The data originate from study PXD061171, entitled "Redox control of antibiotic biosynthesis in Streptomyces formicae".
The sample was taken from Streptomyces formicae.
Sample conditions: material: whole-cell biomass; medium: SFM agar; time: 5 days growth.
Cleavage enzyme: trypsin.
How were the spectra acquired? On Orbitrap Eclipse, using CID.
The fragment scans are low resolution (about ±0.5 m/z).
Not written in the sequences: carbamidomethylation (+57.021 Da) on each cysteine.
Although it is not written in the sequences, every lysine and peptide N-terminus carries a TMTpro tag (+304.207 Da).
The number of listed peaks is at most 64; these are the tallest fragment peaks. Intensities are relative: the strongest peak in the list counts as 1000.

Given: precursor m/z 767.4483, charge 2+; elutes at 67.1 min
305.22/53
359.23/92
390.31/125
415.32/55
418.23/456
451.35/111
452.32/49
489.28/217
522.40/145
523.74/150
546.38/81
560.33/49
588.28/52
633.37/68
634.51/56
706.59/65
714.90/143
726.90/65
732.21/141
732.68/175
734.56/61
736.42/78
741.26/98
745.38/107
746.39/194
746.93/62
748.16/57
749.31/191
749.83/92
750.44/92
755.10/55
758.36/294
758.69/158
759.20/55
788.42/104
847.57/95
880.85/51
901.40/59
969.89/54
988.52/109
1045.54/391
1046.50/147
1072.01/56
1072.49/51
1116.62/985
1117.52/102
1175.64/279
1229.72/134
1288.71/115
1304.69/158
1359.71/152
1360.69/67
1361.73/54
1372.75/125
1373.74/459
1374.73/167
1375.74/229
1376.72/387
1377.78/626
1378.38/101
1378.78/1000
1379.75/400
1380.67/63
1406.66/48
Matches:
1. LAGSLTQAEIAR, probability 0.99
PTMs: only the fixed ones
Elemental formula: C60[13C]7H117N17[15N]2O21
Precursor error: -1.7 ppm
Explained intensity: 38%
Cleavages seen: 9 of 11
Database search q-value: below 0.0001
Species: Streptomyces formicae
Residues the ladder does not order: Q7-E9
Annotation:
y3 359.23
y7 788.42
y8 901.40
y8++ 451.35
y9 988.52
y10 1045.54
y11 1116.62
b1 418.23
b2 489.28
b3 546.38
b4 633.37
b5 746.39
b6 847.57
b9 1175.64
b10 1288.71
b11 1359.71
a1 390.31
precursor-H2O++ 758.36
y11 iso1 1117.52
b11 iso1 1360.69